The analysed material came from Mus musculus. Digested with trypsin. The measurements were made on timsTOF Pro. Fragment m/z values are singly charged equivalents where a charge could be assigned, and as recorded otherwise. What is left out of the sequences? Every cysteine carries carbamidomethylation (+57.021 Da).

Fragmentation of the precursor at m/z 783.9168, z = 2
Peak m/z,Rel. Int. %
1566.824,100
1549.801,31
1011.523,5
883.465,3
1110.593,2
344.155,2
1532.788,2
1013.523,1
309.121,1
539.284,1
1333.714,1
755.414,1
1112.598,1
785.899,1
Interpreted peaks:
883.465	y6
1011.523	y7
1110.593	y8
344.155	b3
1333.714	y10-H2O
539.284	b5-NH3
1566.824	prec
Top hit: QSQLVQEK[hydroxyisobutyryl]DHLR
How sure: 0.35
Precursor neutral mass: 1565.819 Da